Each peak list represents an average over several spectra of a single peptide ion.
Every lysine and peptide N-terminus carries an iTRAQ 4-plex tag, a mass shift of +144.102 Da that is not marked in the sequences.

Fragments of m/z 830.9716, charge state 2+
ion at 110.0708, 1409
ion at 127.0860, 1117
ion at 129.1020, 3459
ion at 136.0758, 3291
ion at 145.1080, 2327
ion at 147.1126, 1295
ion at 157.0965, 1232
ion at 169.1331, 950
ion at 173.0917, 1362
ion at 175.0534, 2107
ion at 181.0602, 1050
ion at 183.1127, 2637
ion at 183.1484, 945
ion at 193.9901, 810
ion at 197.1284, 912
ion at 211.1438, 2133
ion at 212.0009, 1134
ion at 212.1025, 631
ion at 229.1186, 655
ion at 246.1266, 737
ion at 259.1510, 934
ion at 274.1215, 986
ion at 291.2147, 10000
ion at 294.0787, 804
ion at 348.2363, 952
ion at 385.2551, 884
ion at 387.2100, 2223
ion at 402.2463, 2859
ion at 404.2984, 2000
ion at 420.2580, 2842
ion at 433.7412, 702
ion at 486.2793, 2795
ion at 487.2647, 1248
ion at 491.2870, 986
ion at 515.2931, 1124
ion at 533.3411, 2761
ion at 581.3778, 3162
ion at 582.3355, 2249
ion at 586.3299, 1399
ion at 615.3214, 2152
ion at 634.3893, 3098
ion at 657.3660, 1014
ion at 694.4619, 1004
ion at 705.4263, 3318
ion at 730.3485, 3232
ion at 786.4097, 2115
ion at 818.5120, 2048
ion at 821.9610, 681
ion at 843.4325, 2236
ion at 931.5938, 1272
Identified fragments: 291.21 is y1 +K; 420.26 is y2 +E; 533.34 is y3 +L; 634.39 is y4 +T; 705.43 is y5 +A; 818.51 is y6 +L; 931.59 is y7 +L; 259.15 is b1 +N; 387.21 is b2 +Q; 486.28 is b3 +V; 615.32 is b4 +E; 730.35 is b5 +D; 843.43 is b6 +L; 402.25 is y2-18; 821.96 is p-18^2+; 173.09 is internal AT; 229.12 is internal VE; 145.11 is whole tag
Likeliest peptide: NQVEDLLATLEK (confidence 99%)
Calculated monoisotopic mass: 1659.9287 Da
Share of listed intensity explained: 50%

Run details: Derived from Plasmodium falciparum. Fragmentation technique: HCD.